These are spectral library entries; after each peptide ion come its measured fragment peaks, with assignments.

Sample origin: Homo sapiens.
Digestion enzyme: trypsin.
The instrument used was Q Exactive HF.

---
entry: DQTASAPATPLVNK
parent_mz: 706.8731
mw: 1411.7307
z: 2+
mz: [117.271,129.065,129.102,131.134,133.061,155.244,175.118,201.641,208.301,208.321,227.066,232.141,234.724,244.092,261.156,270.144,306.023,310.211,327.128,345.138,360.221,398.167,420.251,570.363,828.452,839.499,997.559,1068.603]
intensity: [6,6,36,7,44,7,8,6,9,7,9,8,7,58,15,9,17,8,41,10,10,14,8,78,11,100,17,10]
ann: [null,null,"y1-18",null,null,null,null,null,null,null,"b2-17",null,null,"b2","y2","int PAT",null,"int PLV","b3-18","b3","y3","b4-18","y8^2","y5",null,"y8","y10","y11"]
Conf.: firm, 99%

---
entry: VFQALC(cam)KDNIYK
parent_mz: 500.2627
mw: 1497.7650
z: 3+
mz: [101.071,110.071,120.081,129.102,130.087,133.043,136.076,147.113,155.081,157.133,157.241,165.103,175.118,203.638,216.080,219.149,276.133,310.176,312.871,313.186,347.170,470.731,537.303,562.791,587.353,618.306,652.326,940.460]
intensity: [7,8,100,42,22,5,30,29,5,4,4,15,9,4,4,35,15,22,4,5,6,4,4,4,5,17,5,9]
ann: ["immonium Q",null,"immonium F","y1-18","y1-17","immonium C(cam)","immonium Y","y1",null,null,null,null,null,null,null,"a2","int FQ","y2",null,"int QAL","int FQA","y7^2","y4","y9^2",null,"y10-17^2","y5","y7"]
Conf.: firm, 99%

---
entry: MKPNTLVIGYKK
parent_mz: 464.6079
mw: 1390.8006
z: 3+
mz: [104.053,110.071,120.081,129.102,130.086,136.076,147.113,153.351,156.146,159.112,175.119,183.113,185.165,211.106,212.103,215.138,228.134,237.124,275.208,295.137,301.186,304.692,311.671,313.150,323.188,329.190,360.199,426.231,446.243,473.278,495.294,495.366,548.763,572.291,608.376,683.348,701.390,707.445,815.435,820.538]
intensity: [4,5,12,100,11,25,10,3,3,3,12,5,6,3,6,3,3,3,5,4,4,4,3,9,3,3,4,3,3,4,21,3,3,3,15,3,17,11,5,3]
ann: ["immonium M",null,null,"y1-18","y1-17","immonium Y","y1",null,null,null,null,null,null,null,null,null,null,null,"y2",null,null,"y5^2",null,"int PNT",null,null,null,null,null,null,"y4",null,null,"b5","y5",null,null,"y6",null,"y7"]
Conf.: firm, 99%

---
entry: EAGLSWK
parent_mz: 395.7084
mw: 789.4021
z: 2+
mz: [102.056,103.078,110.072,120.081,129.102,130.065,130.087,132.081,136.076,143.118,147.113,155.081,159.092,171.113,173.092,175.119,183.076,187.086,208.342,212.103,228.113,245.931,246.123,258.146,263.942,274.118,286.661,288.169,298.155,316.166,325.185,333.192,402.215,416.227,420.223,440.211,533.307,590.331,591.326,661.357]
intensity: [17,3,5,5,28,3,29,5,4,49,62,64,32,9,25,5,46,10,4,5,3,38,28,10,10,25,5,3,3,4,10,38,4,3,100,4,4,50,5,3]
ann: ["a1",null,null,null,"y1-18",null,"y1-17",null,null,"int GL-28","y1",null,"immonium W","int GL","a2",null,"b2-18",null,null,null,null,null,"int SW-28","int GLS",null,"int SW","y5-18^2",null,null,"y2-17",null,"y2","y3-18",null,"y3","b5-18","y4","y5",null,null]
Conf.: firm, 99%

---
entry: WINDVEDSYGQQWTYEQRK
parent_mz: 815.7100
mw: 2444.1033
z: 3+
mz: [104.053,110.072,129.103,130.065,136.076,159.092,175.120,200.143,223.155,229.100,237.134,251.151,255.149,272.175,273.159,274.122,300.171,301.153,305.980,431.275,456.222,656.337,676.297,714.396,723.379,787.364,806.397,824.423,834.908,844.884,894.456,906.421,909.400,1010.501,1073.467,1075.540,1138.547,1174.595,1311.667,1323.657]
intensity: [36,88,27,12,16,45,33,14,50,15,12,31,53,100,11,14,10,26,15,12,31,31,11,53,12,15,11,26,32,12,11,12,16,45,14,65,15,39,25,11]
ann: [null,null,"y1-18",null,"immonium Y","immonium W",null,null,null,null,null,null,null,"a2",null,null,"b2",null,null,"y3",null,null,null,null,"y5","y12^2",null,"y6",null,"y13^2",null,null,"y14^2","y7","y17^2",null,"y8",null,null,"y10"]
Conf.: firm, 99%